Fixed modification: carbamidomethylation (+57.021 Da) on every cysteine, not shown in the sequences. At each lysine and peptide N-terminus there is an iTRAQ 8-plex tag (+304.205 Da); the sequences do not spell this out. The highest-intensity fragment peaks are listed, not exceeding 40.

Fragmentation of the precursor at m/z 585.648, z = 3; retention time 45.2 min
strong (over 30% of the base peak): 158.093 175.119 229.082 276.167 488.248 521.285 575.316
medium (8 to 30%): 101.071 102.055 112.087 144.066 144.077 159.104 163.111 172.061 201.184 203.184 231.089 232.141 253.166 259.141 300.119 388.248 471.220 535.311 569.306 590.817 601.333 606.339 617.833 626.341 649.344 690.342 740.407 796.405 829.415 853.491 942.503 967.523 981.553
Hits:
- TDQFLRDAVETR (0.99)
Mods: only the fixed ones; Elemental formula: C68[13C]7H123N22[15N]O25; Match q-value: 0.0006; Residues whose order the peaks leave open: T1-D2, L5-R6, V9-E10
Assigned peaks:
- 101.071: immonium Q
- 102.055: immonium E
- 112.087: immonium R-NH3
- 158.093: y1-NH3
- 175.119: y1
- 259.141: y2-NH3
- 276.167: y2
- 521.285: b2
- 575.316: y5
- 590.817: b7++
- 617.833: y10++
- 626.341: b8++
- 649.344: b3
- 690.342: y6
- 796.405: b4
- 829.415: y7-NH3
- 942.503: y8-NH3

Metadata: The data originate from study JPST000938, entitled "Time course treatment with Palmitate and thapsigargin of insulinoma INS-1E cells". Material from Rattus rattus was analysed. Sample conditions: material: INS-1E insulinoma cells; strain: INS-1E. Proteins were digested with trypsin. MS instrument: LTQ Orbitrap Velos | fragmentation: HCD.